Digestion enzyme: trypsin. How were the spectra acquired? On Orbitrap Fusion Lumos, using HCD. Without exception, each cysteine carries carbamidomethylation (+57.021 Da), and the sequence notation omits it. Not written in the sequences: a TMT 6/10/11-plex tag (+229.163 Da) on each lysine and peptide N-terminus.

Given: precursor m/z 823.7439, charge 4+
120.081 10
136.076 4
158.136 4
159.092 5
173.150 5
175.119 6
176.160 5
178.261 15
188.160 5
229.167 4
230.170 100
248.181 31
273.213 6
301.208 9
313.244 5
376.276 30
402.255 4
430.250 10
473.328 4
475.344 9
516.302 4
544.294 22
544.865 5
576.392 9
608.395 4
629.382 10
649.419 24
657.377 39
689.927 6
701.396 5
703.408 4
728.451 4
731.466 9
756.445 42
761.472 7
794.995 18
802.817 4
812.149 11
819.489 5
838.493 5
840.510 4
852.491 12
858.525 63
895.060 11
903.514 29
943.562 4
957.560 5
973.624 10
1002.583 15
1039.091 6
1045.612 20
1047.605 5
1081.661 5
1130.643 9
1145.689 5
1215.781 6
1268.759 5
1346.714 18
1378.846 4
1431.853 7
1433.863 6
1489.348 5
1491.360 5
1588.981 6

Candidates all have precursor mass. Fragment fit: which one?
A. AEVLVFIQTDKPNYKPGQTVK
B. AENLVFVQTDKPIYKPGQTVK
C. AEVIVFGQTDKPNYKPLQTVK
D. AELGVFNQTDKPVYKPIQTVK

Candidate B. The number of matched b and y ions is 15 for A, 30 for B, 6 for C and 6 for D.

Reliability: 99%
Peak annotations:
| m/z | ion |
|---|---|
| 376.276 | y(1) |
| 475.344 | y(2) |
| 576.392 | y(3) |
| 761.472 | y(5) |
| 858.525 | y(6) |
| 1215.781 | y(7) |
| 608.395 | y(7)^2+ |
| 1378.846 | y(8) |
| 689.927 | y(8)^2+ |
| 1588.981 | y(10) |
| 794.995 | y(10)^2+ |
| 973.624 | y(11)^2+ |
| 649.419 | y(11)^3+ |
| 1081.661 | y(13)^2+ |
| 1145.689 | y(14)^2+ |
| 1268.759 | y(16)^2+ |
| 1431.853 | y(19)^2+ |
| 301.208 | b(1) |
| 430.250 | b(2) |
| 544.294 | b(3) |
| 657.377 | b(4) |
| 756.445 | b(5) |
| 903.514 | b(6) |
| 1002.583 | b(7) |
| 1130.643 | b(8) |
| 1346.714 | b(10) |
| 852.491 | b(11)^2+ |
| 957.560 | b(13)^2+ |
| 1039.091 | b(14)^2+ |
| 812.149 | b(15)^3+ |
| 840.510 | y(6)-H2O |
| 273.213 | a(1) |
| 402.255 | a(2) |
| 516.302 | a(3) |
| 629.382 | a(4) |
| 728.451 | a(5) |
| 819.489 | precursor-NH3^4+ |
| 731.466 | internal KPIY |
| 120.081 | imm(F) |
| 136.076 | imm(Y) |
| 230.170 | intact tag |